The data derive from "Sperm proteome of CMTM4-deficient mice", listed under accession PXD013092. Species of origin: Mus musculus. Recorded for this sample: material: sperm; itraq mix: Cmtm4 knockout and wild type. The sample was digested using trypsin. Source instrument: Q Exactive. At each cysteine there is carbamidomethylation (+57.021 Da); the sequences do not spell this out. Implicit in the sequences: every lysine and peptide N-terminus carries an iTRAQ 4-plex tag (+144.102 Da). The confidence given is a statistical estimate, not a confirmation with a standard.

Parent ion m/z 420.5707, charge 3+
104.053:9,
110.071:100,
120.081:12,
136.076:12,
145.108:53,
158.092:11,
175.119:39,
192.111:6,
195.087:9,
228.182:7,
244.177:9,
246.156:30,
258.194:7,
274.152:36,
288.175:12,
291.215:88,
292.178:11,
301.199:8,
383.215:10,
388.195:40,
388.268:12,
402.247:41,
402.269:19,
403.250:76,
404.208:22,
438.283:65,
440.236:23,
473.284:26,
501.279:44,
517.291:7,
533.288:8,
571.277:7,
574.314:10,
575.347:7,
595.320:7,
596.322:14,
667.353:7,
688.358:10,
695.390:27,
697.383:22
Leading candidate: ENLPSHFK, 0.99
Calculated monoisotopic mass: 1258.6914 Da
Precursor mass error: -0.9 ppm
Backbone bonds with an ion: 6 of 7
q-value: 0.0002
Protein's organism: Mus musculus
Neutral mass: 1258.690 Da
Stretches of unproven order: P4-S5
Peak annotations:
ion	m/z
y1	291.215
y2	438.283
y3	575.347
y3^2	288.175
b1	274.152
b2	388.195
b3	501.279
b5-H2O	667.353
a1	246.156
a3	473.284
immonium H	110.071
immonium F	120.081
cleaved tag	145.108